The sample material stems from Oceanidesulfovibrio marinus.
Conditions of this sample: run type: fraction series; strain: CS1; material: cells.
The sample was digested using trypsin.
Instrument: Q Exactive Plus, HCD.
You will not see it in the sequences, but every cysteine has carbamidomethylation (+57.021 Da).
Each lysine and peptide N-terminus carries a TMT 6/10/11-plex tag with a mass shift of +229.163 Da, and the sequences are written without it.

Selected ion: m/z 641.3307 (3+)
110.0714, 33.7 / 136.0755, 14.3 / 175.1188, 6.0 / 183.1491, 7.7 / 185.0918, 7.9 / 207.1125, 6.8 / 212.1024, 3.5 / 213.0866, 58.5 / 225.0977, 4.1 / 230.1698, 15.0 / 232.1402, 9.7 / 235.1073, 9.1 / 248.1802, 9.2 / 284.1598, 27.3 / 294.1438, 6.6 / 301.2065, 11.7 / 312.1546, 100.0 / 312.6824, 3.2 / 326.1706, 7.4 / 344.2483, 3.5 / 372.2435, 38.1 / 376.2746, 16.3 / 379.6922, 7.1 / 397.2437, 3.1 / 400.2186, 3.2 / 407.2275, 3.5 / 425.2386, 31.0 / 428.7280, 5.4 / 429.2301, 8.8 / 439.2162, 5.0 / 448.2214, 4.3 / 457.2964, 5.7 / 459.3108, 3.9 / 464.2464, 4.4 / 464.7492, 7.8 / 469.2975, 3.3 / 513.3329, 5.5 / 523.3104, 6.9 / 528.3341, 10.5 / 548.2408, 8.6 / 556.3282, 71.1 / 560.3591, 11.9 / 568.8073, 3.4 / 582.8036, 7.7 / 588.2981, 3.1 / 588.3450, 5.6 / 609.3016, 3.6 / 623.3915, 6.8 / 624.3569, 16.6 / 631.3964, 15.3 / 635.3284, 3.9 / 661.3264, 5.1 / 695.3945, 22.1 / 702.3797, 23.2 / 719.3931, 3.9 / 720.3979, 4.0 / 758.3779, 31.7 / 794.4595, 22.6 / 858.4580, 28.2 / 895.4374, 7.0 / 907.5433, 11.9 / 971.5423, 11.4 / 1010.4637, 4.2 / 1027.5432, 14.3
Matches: unknown
Precursor neutral mass: 1920.970 Da